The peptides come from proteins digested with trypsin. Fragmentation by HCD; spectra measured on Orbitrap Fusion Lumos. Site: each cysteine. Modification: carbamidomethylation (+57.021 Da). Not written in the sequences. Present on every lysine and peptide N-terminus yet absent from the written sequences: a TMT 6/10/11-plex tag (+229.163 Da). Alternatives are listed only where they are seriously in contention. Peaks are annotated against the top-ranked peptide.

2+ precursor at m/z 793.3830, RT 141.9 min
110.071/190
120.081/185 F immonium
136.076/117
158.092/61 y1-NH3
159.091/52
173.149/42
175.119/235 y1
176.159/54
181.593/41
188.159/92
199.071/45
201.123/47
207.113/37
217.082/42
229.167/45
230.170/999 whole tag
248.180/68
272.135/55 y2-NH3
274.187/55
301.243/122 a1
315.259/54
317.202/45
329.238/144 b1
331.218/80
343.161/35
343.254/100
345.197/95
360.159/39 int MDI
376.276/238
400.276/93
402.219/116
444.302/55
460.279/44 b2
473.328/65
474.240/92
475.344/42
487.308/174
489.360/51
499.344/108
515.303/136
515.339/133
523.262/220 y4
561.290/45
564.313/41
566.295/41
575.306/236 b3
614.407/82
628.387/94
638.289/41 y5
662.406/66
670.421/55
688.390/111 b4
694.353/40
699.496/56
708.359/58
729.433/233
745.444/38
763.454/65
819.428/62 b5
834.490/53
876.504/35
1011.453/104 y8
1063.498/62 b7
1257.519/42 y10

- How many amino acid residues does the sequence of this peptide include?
  It has 11 residues.

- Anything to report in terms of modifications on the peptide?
  None to report.

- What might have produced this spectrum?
  VMDIMEDSFNR
ID confidence: 99%